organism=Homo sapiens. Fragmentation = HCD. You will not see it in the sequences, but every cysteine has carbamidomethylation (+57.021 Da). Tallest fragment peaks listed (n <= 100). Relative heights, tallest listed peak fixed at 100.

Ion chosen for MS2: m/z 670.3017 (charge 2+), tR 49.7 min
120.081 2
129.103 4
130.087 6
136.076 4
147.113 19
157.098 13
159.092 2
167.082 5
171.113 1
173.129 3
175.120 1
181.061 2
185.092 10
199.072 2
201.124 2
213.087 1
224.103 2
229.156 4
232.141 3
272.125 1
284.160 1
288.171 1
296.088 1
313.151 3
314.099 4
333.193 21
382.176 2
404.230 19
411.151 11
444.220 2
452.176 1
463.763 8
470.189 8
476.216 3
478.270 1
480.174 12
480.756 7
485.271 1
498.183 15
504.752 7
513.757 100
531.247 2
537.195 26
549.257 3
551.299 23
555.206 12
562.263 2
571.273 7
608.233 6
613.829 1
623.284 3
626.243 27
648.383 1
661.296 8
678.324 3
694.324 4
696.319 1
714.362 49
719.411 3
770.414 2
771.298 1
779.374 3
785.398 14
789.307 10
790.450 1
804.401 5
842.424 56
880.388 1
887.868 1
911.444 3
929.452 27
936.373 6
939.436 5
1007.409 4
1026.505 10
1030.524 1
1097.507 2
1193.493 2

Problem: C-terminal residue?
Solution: Lysine [K].

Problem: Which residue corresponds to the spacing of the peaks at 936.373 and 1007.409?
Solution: The distance between the peaks is 71.036, which fits the residue mass of alanine (A), 71.037.

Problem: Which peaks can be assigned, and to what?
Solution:
y1 147.113
y2 333.193
y3 404.230
y4 551.299
y5 714.362
y6 785.398
y7 842.424
y8 929.452
y9 1026.505
y9(2+) 513.757
y10(2+) 571.273
b2 199.072
b3 314.099
b4 411.151
b5 498.183
b6 555.206
b7 626.243
b8 789.307
b9 936.373
b10 1007.409
b11 1193.493
y1-H2O 129.103
y1-NH3 130.087
y8-H2O 911.444
y9-H2O(2+) 504.752
y10-H2O(2+) 562.263
b2-H2O 181.061
b3-H2O 296.088
b5-H2O 480.174
b6-H2O 537.195
b7-H2O 608.233
b8-H2O 771.298
a5 470.189
prec-H2O(2+) 661.296
int PS-CO 157.098
int PS-H2O 167.082
int PS 185.092
int DP 213.087
int PSGA 313.151
int AYF 382.176
int PSGAY 476.216
int PSGAYF 623.284
imm. F 120.081
imm. Y 136.076
imm. W 159.092

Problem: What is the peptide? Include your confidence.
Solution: [-17.0265]-QSDPSGAYFAWK
Confidence: firm
Other possibilities: n/a

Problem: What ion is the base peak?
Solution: Peak at m/z 513.757, assigned y9(2+): the last 9 residues (PSGAYFAWK), charge 2+.

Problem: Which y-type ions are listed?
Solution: y1, y2, y3, y4, y5, y6, y7, y8, y9 and y10.

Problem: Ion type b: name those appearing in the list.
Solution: b2, b3, b4, b5, b6, b7, b8, b9, b10 and b11.

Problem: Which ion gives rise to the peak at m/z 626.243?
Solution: m/z 626.243 is identified as b7, representing the first 7 residues (QSDPSGA), charge 1+.